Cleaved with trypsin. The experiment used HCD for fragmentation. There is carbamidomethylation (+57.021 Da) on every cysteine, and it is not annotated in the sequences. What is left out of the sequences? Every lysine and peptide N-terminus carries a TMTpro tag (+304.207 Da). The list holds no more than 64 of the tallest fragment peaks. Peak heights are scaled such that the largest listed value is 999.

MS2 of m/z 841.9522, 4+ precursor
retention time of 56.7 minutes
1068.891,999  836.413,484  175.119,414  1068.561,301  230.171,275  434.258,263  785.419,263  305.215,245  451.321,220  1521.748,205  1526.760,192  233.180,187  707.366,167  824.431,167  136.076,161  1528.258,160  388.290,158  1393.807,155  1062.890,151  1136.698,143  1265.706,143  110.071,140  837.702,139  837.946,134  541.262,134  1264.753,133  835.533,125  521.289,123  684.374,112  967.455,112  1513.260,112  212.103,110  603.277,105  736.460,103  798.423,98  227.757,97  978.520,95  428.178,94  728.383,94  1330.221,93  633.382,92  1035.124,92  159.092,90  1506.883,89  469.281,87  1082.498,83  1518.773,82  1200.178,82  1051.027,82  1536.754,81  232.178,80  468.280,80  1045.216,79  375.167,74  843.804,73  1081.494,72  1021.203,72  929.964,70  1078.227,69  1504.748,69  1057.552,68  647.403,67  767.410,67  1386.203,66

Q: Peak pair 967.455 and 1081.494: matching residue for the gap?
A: The interval measures 114.039 and matches asparagine (N), residue mass 114.043.

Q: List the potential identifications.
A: ESWEMNSEEKLEQSTIVKER (secure, 99%)

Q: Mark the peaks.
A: 159.092 imm W, 175.119 y1, 305.215 tag ion, 434.258 b1, 521.289 b2, 707.366 b3, 736.460 y3, 835.533 y4, 836.413 b4, 837.702 parent-NH3++++, 837.946 parent-NH3++++ isotope, 843.804 y16+++, 929.964 b10++, 967.455 b5, 1051.027 b12++, 1081.494 b6, 1082.498 b6 isotope, 1136.698 y7, 1264.753 y8, 1393.807 y9, 1506.883 y10

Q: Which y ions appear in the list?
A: y1, y3, y4, y7, y8, y9, y10 and y16.